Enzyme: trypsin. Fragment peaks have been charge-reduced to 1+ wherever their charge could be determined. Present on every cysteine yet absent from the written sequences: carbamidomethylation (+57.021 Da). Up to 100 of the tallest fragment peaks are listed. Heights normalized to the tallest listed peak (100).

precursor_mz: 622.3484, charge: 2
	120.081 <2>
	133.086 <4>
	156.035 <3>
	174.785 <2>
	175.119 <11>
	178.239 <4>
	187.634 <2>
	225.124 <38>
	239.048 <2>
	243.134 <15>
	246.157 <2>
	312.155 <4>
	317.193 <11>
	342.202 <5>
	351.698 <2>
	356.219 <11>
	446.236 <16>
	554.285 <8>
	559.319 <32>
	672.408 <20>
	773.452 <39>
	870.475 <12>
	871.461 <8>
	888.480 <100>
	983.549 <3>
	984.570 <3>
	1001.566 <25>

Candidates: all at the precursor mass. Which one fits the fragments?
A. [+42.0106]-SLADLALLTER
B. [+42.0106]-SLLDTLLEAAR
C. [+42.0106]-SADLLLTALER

Answer: B

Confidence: 99%
Peak annotations: y_8 at 888.480; y_7 at 773.452; b_2-H2O at 225.124; y_5 at 559.319; y_9 at 1001.566; y_6 at 672.408; y_4 at 446.236; b_2 at 243.134; y_8-H2O at 870.475; b_3 at 356.219; y_1 at 175.119; y_3 at 317.193; y_8-NH3 at 871.461; b_5-H2O at 554.285; int(LLD) at 342.202; y_9-H2O at 983.549; y_2 at 246.157